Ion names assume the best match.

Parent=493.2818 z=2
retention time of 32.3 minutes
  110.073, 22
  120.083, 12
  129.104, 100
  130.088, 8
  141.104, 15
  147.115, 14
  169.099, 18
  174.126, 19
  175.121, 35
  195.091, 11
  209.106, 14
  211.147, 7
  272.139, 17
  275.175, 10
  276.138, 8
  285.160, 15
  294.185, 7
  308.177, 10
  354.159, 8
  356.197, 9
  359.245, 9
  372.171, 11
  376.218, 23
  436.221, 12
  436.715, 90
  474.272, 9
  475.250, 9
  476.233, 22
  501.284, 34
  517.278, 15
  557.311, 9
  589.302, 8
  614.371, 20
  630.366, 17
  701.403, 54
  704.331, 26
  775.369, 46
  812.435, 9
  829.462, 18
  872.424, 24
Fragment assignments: a1 129.104; y7 701.403; y1 175.121; y8 829.462; y6 630.366; y5 517.278; b2 285.160; b3 356.197; y8-17 812.435
Likeliest peptide: (+57.02)-VQALAEAAR
Certainty: 0.85
PTMs: carbamidomethylation on the N-terminus
Error: +14.0 ppm
Intensity explained: 33%
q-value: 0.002
Measured neutral mass: 984.549 Da
Order not fixed by the main ion series: A5-A8

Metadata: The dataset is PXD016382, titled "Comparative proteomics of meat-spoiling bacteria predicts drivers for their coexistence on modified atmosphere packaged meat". The digesting enzyme was trypsin. Acquired on Q Exactive HF-X with HCD.